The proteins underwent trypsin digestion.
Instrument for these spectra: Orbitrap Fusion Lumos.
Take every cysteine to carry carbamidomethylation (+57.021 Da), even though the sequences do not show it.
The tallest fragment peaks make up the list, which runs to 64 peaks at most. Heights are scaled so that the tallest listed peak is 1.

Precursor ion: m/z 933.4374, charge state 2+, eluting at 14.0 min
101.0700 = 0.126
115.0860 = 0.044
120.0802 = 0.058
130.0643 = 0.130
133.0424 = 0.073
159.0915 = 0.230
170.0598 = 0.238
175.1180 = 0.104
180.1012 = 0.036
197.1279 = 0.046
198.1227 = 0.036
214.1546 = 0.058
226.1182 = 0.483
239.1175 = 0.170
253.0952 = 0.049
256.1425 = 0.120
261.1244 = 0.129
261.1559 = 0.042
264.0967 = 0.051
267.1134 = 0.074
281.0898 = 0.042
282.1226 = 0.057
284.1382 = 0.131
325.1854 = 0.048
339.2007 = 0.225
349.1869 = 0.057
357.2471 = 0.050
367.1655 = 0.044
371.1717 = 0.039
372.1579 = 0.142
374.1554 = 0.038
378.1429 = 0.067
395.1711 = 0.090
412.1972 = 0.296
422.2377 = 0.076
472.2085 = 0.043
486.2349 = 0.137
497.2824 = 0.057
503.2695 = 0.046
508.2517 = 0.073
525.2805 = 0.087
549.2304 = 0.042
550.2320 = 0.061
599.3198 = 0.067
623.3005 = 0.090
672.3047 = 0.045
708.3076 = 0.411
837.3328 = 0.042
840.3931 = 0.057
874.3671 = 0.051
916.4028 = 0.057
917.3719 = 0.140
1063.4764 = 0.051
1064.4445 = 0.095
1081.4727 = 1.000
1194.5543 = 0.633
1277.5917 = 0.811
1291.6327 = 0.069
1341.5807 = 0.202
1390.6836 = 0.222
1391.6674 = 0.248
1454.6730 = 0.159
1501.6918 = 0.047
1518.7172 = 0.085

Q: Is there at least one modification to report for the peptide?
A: Yes (oxidation on M5).

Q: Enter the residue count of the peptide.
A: Number of residues: 15.

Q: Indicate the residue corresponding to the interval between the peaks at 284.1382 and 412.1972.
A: The step is 128.0590; glutamine (Q) has residue mass 128.0586 and matches it.

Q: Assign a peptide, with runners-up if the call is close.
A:
1. WPQIM[Oxidation]IFPEGTCTNR, probability 99%

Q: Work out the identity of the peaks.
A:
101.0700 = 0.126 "imm(Q)"
115.0860 = 0.044 "unassigned"
120.0802 = 0.058 "imm(F)"
130.0643 = 0.130 "unassigned"
133.0424 = 0.073 "imm(C(cam))"
159.0915 = 0.230 "imm(W)"
170.0598 = 0.238 "unassigned"
175.1180 = 0.104 "y_1"
180.1012 = 0.036 "unassigned"
197.1279 = 0.046 "unassigned"
198.1227 = 0.036 "int(PQ-28)"
214.1546 = 0.058 "unassigned"
226.1182 = 0.483 "int(PQ)"
239.1175 = 0.170 "unassigned"
253.0952 = 0.049 "unassigned"
256.1425 = 0.120 "a_2"
261.1244 = 0.129 "int(IM[Oxidation])"
261.1559 = 0.042 "unassigned"
264.0967 = 0.051 "unassigned"
267.1134 = 0.074 "unassigned"
281.0898 = 0.042 "unassigned"
282.1226 = 0.057 "unassigned"
284.1382 = 0.131 "b_2"
325.1854 = 0.048 "unassigned"
339.2007 = 0.225 "int(PQI)"
349.1869 = 0.057 "unassigned"
357.2471 = 0.050 "unassigned"
367.1655 = 0.044 "unassigned"
371.1717 = 0.039 "unassigned"
372.1579 = 0.142 "unassigned"
374.1554 = 0.038 "unassigned"
378.1429 = 0.067 "unassigned"
395.1711 = 0.090 "b_3-17"
412.1972 = 0.296 "b_3"
422.2377 = 0.076 "unassigned"
472.2085 = 0.043 "unassigned"
486.2349 = 0.137 "int(PQIM[Oxidation])"
497.2824 = 0.057 "a_4"
503.2695 = 0.046 "unassigned"
508.2517 = 0.073 "b_4-17"
525.2805 = 0.087 "b_4"
549.2304 = 0.042 "unassigned"
550.2320 = 0.061 "y_4"
599.3198 = 0.067 "int(PQIM[Oxidation]I)"
623.3005 = 0.090 "unassigned"
672.3047 = 0.045 "unassigned"
708.3076 = 0.411 "y_6"
837.3328 = 0.042 "unassigned"
840.3931 = 0.057 "y_14^2+"
874.3671 = 0.051 "unassigned"
916.4028 = 0.057 "unassigned"
917.3719 = 0.140 "y_8-17"
1063.4764 = 0.051 "unassigned"
1064.4445 = 0.095 "y_9-17"
1081.4727 = 1.000 "y_9"
1194.5543 = 0.633 "y_10"
1277.5917 = 0.811 "y_11-64"
1291.6327 = 0.069 "unassigned"
1341.5807 = 0.202 "y_11"
1390.6836 = 0.222 "unassigned"
1391.6674 = 0.248 "unassigned"
1454.6730 = 0.159 "y_12"
1501.6918 = 0.047 "unassigned"
1518.7172 = 0.085 "unassigned"

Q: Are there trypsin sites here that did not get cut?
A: No.

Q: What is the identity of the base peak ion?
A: mz=1081.4727; ion=y_9; description=the last 9 residues (FPEGTCTNR), charge 1+

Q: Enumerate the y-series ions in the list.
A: y1, y4, y6, y9, y10, y11, y12 and y14.